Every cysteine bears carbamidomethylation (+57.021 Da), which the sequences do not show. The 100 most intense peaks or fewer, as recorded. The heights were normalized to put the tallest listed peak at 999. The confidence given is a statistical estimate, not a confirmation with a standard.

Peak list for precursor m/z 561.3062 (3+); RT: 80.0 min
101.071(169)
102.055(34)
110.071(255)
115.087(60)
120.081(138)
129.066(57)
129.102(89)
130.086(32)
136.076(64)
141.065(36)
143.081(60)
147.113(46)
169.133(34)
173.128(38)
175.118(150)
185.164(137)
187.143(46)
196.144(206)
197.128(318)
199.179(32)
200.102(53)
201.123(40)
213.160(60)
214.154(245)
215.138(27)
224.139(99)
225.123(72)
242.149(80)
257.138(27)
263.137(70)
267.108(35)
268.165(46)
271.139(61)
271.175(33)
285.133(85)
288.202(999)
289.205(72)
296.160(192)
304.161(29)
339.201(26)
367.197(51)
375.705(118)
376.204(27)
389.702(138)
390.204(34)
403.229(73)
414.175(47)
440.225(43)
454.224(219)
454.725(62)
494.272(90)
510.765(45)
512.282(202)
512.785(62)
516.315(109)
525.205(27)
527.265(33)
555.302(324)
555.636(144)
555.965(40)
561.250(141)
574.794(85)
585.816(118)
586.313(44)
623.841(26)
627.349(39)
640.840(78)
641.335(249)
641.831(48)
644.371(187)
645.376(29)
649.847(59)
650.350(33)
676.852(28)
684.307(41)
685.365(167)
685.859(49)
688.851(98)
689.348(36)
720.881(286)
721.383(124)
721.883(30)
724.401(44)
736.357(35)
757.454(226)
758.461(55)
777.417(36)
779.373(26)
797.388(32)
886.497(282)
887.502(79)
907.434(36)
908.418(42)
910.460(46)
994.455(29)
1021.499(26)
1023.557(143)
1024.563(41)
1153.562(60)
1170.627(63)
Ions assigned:
| m/z | ion |
|---|---|
| 288.20 | y2 |
| 555.30 | prec-H2O+++ |
| 720.88 | y12++ |
| 886.50 | y7 |
| 110.07 | imm H |
| 641.34 | b6-H2O |
| 214.15 | a2 |
| 757.45 | y6 |
| 454.22 | b8-H2O++ |
| 512.28 | b5 |
| 296.16 | b3-NH3 |
| 644.37 | y5 |
| 101.07 | a1 |
| 685.37 | y11++ |
| 175.12 | y1 |
| 555.64 | prec-H2O+++ iso1 |
| 1023.56 | y8 |
| 120.08 | imm F |
| 389.70 | b7-H2O++ |
| 721.38 | y12++ iso1 |
| 585.82 | y9++ |
| 516.32 | y4 |
| 224.14 | b2-H2O |
| 688.85 | b12-H2O++ |
| 494.27 | b5-H2O |
| 285.13 | internal FH |
| 574.79 | b10-H2O++ |
| 242.15 | b2 |
| 887.50 | y7 iso1 |
| 640.84 | y10-H2O++ |
| 403.23 | y3 |
| 225.12 | b2-NH3 |
| 289.21 | y2 iso1 |
| 1170.63 | y9 |
| 454.73 | b8-H2O++ iso1 |
| 271.14 | internal AAQ |
| 115.09 | internal AA-CO |
| 143.08 | internal AA |
| 649.85 | y10++ |
| 758.46 | y6 iso1 |
| 200.10 | internal AQ |
| 367.20 | b4-NH3 |
| 414.18 | internal FHE |
| 510.77 | b9-H2O++ |
| 586.31 | y9++ iso1 |
| 908.42 | b8-NH3 |
| 1024.56 | y8 iso1 |
| 555.97 | prec-H2O+++ iso2 |
| 627.35 | y5-NH3 |
| 777.42 | y13++ |
| 907.43 | b8-H2O |
| 689.35 | b12-H2O++ iso1 |
| 267.11 | internal HE |
| 102.06 | imm E |
| 390.20 | b7-H2O++ iso1 |
| 650.35 | y10++ iso1 |
| 271.18 | y2-NH3 |
| 721.88 | y12++ iso2 |
| 645.38 | y5 iso1 |
| 676.85 | y11-NH3++ |
| 257.14 | internal FH-CO |
| 1021.50 | b9-NH3 |
Best candidate: QLAAQFHEIQLDLR
Confidence: 0.99
Formula: C75H120N22O22
Theoretical neutral mass: 1680.8948 Da
Mass error: +1.2 ppm
Share of listed intensity explained: 76%
Cleavages seen: 13 of 13
From protein: Eukaryotic translation initiation factor 3 subunit F (AXG93_3719s1290, A0A176VM70)
Position in protein: 156-169
Species: Marchantia polymorpha
Observed mass: 1680.897 Da

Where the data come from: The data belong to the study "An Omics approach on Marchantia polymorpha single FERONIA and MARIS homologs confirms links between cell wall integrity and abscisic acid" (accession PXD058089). Organism of origin: Marchantia polymorpha. The sample: run type: fraction series; material: thallus with rhizoids; pooled conditions: Tak-1, Tak-2, Mpfer-1, Mpmri-1; extract: strong cation exchange fractionation; fraction: SCX fraction 8. Digestion was done with trypsin. The peptide ions were fragmented by HCD; the mass spectrometer was Q Exactive Plus.